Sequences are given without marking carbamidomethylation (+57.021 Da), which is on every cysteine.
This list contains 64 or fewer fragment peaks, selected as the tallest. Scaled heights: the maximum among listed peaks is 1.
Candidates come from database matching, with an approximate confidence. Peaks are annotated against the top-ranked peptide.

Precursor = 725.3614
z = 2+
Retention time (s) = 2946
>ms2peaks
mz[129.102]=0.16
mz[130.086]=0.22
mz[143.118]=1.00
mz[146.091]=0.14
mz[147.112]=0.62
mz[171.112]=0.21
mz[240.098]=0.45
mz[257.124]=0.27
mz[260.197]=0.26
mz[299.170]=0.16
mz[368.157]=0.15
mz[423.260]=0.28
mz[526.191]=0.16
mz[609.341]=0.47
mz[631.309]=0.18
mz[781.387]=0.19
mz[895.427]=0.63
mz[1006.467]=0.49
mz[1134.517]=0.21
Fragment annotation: y(1) = 147.112; y(2) = 260.197; y(3) = 423.260; y(4) = 609.341; y(6) = 781.387; y(7) = 895.427; b(2) = 171.112; b(3) = 299.170; y(1)-H2O = 129.102; y(1)-NH3 = 130.086; y(8)-NH3 = 1006.467; y(9)-NH3 = 1134.517; y(10)-H2O^2 = 631.309; a(2) = 143.118; internal QQ = 257.124
Leading candidate: GLQQQNGDWYLK (confidence 99%)
Modifications: none | Molecular formula: C65H96N18O20 | Calculated monoisotopic mass: 1448.7048 Da | Share of listed intensity explained: 86% | Backbone bonds with an ion: 8 of 11 | Order taken from the database: G1-L2, G7-D8

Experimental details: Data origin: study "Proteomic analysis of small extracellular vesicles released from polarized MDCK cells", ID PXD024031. The sample was taken from Canis lupus familiaris. Recorded for this sample: strain: MDCK; material: small extracellular vesicles (100,000 g pellet) from conditioned medium; medium: culture medium without fetal bovine serum. Proteolysis was carried out with trypsin. The mass spectrometer was Q Exactive.